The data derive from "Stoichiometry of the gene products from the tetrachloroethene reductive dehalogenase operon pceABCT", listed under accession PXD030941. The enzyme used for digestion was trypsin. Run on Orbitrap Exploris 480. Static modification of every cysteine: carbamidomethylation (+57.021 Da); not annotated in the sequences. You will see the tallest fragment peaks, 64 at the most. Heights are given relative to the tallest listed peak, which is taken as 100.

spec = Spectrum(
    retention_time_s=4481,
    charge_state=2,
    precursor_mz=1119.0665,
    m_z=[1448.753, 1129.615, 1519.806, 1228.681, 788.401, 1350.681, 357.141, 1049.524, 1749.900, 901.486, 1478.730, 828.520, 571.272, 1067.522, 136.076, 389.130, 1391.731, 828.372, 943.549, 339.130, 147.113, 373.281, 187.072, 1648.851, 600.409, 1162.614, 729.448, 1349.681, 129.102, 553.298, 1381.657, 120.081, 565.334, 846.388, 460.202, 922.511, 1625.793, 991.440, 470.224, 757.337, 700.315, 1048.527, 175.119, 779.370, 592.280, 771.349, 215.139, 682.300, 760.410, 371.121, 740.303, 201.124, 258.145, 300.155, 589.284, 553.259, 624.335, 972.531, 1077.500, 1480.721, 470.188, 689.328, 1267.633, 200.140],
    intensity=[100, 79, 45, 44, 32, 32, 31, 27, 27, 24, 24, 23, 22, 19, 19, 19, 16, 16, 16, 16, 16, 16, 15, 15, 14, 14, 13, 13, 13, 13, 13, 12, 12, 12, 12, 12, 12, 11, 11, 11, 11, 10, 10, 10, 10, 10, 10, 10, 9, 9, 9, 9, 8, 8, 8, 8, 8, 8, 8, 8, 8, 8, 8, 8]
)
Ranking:
#1 DATSLTEAGYVGEDVENILLK | 70%
#2 DATSLTEAGYVGEDVENIILK | 30%
The I/L forms fit the peaks equally well.
Peak labels under the best match: y1 = 147.113, y3 = 373.281, y5 = 600.409, y6 = 729.448, y7 = 828.520, y8 = 943.549, y10 = 1129.615, y11 = 1228.681, y13 = 1448.753, y14 = 1519.806, y14^2 = 760.410, y15 = 1648.851, y16 = 1749.900, b2 = 187.072, b6 = 589.284, b9 = 846.388, y1-18 = 129.102, b4-18 = 357.141, b5-18 = 470.224, b6-18 = 571.272, b7-18 = 700.315, b8-18 = 771.349, b9-18 = 828.372, b10-18 = 991.440, int SL = 201.124, int LT = 215.139, imm(Y) = 136.076